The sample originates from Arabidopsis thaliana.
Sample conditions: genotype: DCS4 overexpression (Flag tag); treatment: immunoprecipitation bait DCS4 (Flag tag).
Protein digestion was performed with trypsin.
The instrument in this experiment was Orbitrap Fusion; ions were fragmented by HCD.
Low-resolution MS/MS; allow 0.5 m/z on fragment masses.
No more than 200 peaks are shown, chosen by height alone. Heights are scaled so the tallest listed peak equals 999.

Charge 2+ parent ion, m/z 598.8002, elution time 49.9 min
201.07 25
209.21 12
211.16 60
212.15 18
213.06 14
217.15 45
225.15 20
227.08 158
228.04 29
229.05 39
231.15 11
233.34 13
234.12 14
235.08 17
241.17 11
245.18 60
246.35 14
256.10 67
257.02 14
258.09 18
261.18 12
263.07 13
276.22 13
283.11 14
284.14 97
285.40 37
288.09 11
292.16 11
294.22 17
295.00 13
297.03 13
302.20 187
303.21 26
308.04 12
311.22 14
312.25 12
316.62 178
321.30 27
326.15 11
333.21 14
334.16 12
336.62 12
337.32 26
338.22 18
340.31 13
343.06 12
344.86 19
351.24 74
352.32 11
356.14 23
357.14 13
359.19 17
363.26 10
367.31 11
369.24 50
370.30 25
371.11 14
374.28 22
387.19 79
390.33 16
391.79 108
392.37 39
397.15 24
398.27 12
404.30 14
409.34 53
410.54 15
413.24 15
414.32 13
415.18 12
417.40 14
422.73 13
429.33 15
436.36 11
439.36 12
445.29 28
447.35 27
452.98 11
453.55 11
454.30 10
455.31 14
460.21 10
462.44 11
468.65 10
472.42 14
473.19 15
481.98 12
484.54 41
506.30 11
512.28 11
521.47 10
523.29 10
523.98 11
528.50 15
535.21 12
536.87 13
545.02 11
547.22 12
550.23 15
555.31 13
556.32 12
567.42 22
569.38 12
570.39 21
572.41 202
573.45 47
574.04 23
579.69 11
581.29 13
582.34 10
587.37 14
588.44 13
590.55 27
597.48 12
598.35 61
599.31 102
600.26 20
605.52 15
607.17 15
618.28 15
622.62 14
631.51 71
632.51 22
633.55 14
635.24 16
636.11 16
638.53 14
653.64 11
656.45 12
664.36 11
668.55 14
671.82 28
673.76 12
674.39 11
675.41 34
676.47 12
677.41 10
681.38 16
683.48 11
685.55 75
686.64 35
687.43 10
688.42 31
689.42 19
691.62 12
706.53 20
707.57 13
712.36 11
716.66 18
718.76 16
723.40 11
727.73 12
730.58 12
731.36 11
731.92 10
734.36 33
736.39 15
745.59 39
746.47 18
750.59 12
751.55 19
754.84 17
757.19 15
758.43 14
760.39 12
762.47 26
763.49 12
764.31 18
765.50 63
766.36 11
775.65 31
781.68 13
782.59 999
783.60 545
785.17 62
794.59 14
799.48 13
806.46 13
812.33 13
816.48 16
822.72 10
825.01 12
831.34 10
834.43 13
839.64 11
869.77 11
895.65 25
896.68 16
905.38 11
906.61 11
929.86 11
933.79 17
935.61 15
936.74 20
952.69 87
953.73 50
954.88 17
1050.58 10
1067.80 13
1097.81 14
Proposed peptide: EDGLPIYAYR (confident)
Formula: C55H81N13O17; Precursor error: -1.2 ppm; Cleavages seen: 6 of 9; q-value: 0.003; Precursor neutral mass: 1195.586 Da; Residues the ladder does not order: E1-D2, A8-R10
Interpreted peaks: 409.34 -> y3+ | 572.41 -> y4+ | 685.55 -> y5+ | 782.59 -> y6+ | 391.79 -> y6++ | 895.65 -> y7+ | 952.69 -> y8+ | 245.18 -> b2+ | 302.20 -> b3+ | 321.30 -> y2-NH3+ | 765.50 -> y6-NH3+ | 227.08 -> b2-H2O+ | 284.14 -> b3-H2O+ | 217.15 -> a2+ | 410.54 -> y3+ M+1 | 573.45 -> y4+ M+1 | 686.64 -> y5+ M+1 | 766.36 -> y6-NH3+ M+1 | 783.60 -> y6+ M+1 | 896.68 -> y7+ M+1 | 953.73 -> y8+ M+1